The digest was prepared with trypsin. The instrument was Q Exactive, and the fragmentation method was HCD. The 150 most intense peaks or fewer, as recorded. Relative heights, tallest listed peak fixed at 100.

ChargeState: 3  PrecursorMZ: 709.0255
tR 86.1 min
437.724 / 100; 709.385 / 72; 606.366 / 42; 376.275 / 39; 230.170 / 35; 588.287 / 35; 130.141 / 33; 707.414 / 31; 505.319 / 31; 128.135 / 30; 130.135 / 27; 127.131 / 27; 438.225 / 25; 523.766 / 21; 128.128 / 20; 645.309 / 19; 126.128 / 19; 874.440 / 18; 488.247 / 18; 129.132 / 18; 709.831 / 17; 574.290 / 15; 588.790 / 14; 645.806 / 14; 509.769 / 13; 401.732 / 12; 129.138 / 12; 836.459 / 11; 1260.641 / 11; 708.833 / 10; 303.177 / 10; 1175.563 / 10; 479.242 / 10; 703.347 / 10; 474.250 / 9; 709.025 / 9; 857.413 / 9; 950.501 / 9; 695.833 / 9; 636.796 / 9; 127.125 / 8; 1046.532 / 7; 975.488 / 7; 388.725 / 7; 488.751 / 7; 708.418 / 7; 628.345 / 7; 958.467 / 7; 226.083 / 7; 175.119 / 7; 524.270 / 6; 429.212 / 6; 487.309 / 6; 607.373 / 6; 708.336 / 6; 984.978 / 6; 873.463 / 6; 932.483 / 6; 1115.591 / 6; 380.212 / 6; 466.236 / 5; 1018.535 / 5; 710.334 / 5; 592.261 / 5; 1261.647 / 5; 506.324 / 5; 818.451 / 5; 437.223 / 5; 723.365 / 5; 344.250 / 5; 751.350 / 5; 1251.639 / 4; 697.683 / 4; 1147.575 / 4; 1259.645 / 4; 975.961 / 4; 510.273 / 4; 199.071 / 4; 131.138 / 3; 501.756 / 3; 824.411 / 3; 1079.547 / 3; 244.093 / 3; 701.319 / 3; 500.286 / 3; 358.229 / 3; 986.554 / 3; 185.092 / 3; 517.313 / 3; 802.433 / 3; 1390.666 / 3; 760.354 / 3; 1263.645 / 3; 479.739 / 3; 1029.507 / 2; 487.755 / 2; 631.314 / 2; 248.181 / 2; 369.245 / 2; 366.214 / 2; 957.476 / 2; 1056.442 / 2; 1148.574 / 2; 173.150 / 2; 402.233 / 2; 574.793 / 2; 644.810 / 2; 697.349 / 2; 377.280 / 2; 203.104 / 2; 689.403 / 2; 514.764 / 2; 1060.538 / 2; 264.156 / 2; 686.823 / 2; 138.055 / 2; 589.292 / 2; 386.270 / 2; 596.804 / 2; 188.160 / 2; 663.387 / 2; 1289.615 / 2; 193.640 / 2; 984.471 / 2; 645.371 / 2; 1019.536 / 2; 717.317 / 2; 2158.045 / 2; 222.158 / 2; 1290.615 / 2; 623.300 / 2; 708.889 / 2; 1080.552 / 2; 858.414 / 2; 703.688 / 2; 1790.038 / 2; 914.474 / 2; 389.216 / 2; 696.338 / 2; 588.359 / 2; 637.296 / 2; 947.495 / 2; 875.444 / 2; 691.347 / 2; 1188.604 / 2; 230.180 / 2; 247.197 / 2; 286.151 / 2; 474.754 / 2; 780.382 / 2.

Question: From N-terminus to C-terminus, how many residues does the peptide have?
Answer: Number of residues: 14.

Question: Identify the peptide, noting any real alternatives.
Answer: {"(+229.16)-RMQNDTAENETTEK(+229.16)": 0.99}

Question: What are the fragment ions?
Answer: 437.724 [b5²⁺], 606.366 [y3], 376.275 [y1], 230.170 [intact tag], 588.287 [b8²⁺], 130.141 [reporter ion], 707.414 [y4], 505.319 [y2], 128.135 [reporter ion], 130.135 [reporter ion], 127.131 [reporter ion], 438.225 [b5²⁺+i], 523.766 [b7²⁺], 128.128 [reporter ion], 645.309 [b9²⁺], 126.128 [reporter ion], 874.440 [b5], 488.247 [b6²⁺], 129.132 [reporter ion], 588.790 [b8²⁺+i], 645.806 [b9²⁺+i], 129.138 [reporter ion], 836.459 [y5], 1175.563 [b8], 479.242 [b6-H2O²⁺], 703.347 [precursor-NH3³⁺], 709.025 [precursor³⁺], 857.413 [b5-NH3], 950.501 [y6], 636.796 [b9-NH3²⁺], 127.125 [reporter ion], 1046.532 [b7], 975.488 [b6], 488.751 [b6²⁺+i], 708.418 [y4+i], 628.345 [b3-NH3], 958.467 [b6-NH3], 226.083 [internal EN-H2O], 524.270 [b7²⁺+i], 429.212 [b5-NH3²⁺], 487.309 [y2-H2O], 607.373 [y3+i], 932.483 [y6-H2O], 380.212 [b4²⁺], 1018.535 [a7], 506.324 [y2+i], 818.451 [y5-H2O], 751.350 [b11-H2O²⁺], 1251.639 [y9], 1147.575 [a8], 131.138 [reporter ion], 1079.547 [y7], 244.093 [internal EN], 701.319 [b10-NH3²⁺], 500.286 [b2-NH3], 185.092 [internal TT-H2O], 517.313 [b2], 760.354 [b11²⁺], 479.739 [b6-H2O²⁺+i], 1029.507 [b7-NH3], 957.476 [b6-H2O], 1148.574 [a8+i], 377.280 [y1+i], 203.104 [internal TT], 689.403 [y4-H2O], 514.764 [b7-H2O²⁺], 589.292 [b8²⁺+2i], 386.270 [b1], 1289.615 [b9], 193.640 [b1²⁺], 645.371 [b3], 1019.536 [a7+i], 1290.615 [b9+i], 1080.552 [y7+i], 858.414 [b5-NH3+i], 703.688 [precursor-NH3³⁺+i], 588.359 [y3-H2O], 637.296 [b9-NH3²⁺+i], 947.495 [a6], 875.444 [b5+i]
Further peaks fit a co-eluting peptide: (+229.16)-SC(+57.02)DTPPPC(+57.02)PR (2+), giving 175.119 [y1], 592.261 [b3], 723.365 [y6], 824.411 [y7], 984.471 [b7]